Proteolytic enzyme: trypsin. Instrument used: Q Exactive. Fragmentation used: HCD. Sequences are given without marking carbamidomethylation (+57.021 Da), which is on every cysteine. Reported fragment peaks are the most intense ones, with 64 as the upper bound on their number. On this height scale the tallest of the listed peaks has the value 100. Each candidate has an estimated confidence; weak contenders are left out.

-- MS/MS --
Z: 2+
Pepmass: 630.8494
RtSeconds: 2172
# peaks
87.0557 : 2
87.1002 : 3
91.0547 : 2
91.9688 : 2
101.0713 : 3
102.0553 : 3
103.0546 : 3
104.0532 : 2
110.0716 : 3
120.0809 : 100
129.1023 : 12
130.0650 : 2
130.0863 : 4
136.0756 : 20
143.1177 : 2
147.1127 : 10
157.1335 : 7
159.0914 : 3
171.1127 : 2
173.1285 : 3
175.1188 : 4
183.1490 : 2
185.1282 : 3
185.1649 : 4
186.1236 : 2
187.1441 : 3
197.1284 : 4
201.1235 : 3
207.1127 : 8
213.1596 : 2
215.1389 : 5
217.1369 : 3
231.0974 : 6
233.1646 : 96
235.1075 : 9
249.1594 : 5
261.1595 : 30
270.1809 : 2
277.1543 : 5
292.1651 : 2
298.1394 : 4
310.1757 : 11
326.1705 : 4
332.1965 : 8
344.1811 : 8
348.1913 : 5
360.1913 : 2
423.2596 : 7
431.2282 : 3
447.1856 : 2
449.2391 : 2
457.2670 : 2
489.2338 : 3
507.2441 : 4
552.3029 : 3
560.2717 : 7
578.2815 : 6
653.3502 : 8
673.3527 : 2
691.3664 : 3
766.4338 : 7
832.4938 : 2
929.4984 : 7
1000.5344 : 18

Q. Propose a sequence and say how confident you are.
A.
1. FIAYLTEIYK, 99%

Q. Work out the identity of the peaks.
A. E immonium (102.0553) | F immonium (120.0809) | y1-H2O (129.1023) | y1-NH3 (130.0863) | Y immonium (136.0756) | y1 (147.1127) | int(IA-CO) (157.1335) | int(IA) (185.1282) | int(LT-CO) (187.1441) | int(LT-H2O) (197.1284) | int(AY-CO) (207.1127) | int(LT) (215.1389) | int(TE) (231.0974) | a2 (233.1646) | int(AY) (235.1075) | int(YL-CO) (249.1594) | b2 (261.1595) | int(YL) (277.1543) | y2-H2O (292.1651) | y2 (310.1757) | int(LTE-H2O) (326.1705) | b3 (332.1965) | int(LTE) (344.1811) | int(IAY) (348.1913) | y3 (423.2596) | int(AYLT) (449.2391) | int(LTEI) (457.2670) | int(YLTE) (507.2441) | y4 (552.3029) | y5 (653.3502) | y6 (766.4338) | y7 (929.4984) | y8 (1000.5344)

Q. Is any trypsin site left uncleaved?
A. There are none.

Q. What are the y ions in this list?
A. y1, y2, y3, y4, y5, y6, y7 and y8.

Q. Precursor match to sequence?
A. Calculation gives m/z 630.8474, hence an error of +3.2 ppm.

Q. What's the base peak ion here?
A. m/z 120.0809, ion F immonium, the immonium ion of phenylalanine.